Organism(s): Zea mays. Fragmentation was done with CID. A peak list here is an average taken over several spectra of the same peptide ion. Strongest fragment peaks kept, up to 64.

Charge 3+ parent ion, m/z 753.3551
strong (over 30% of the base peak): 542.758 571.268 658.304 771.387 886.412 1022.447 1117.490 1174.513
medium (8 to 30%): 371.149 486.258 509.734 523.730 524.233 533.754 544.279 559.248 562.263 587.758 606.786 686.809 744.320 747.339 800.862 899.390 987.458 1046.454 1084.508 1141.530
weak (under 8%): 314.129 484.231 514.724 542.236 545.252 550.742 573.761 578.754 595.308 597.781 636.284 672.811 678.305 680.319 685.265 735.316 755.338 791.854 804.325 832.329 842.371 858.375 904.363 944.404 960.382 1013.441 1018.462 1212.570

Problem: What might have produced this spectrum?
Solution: TIGVSHC(+57.02)SGFAGPTDLN(+0.98)GPVDR (confidence 99%)

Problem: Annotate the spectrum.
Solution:
- 314.129: internal-PTD
- 371.149: internal-GPTD
- 486.258: y4
- 514.724: b10-H2O++
- 523.730: b10++
- 524.233: b10++ isotope
- 533.754: y10-H2O++
- 542.236: internal-PTDLN(+0.98)
- 542.758: y10++
- 559.248: b11++
- 562.263: y11-H2O++
- 571.268: y11++
- 578.754: b12-H2O++
- 587.758: b12++
- 595.308: b6
- 597.781: y12-H2O++
- 606.786: y12++
- 636.284: b13++
- 658.304: y6
- 680.319: y13++
- 686.809: b14++
- 735.316: b15-H2O++
- 744.320: b15++
- 747.339: p-H2O+++
- 755.338: b7
- 771.387: y7
- 791.854: b16-H2O++
- 800.862: b16++
- 842.371: b8
- 858.375: b17++
- 886.412: y8
- 899.390: b9
- 944.404: y18++
- 987.458: y9
- 1013.441: y20-H2O++
- 1018.462: a10
- 1022.447: y20++
- 1046.454: b10
- 1084.508: y10
- 1117.490: b11
- 1141.530: y11
- 1174.513: b12
- 1212.570: y12

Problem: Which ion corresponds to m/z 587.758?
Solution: The peak at m/z 587.758 belongs to b12++, i.e. the first 12 residues (TIGVSHCSGFAG), charge 2+.

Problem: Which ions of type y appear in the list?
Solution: y4, y6, y7, y8, y9, y10, y11, y12, y13, y18 and y20.

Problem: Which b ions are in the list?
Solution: b6, b7, b8, b9, b10, b11, b12, b13, b14, b15, b16 and b17.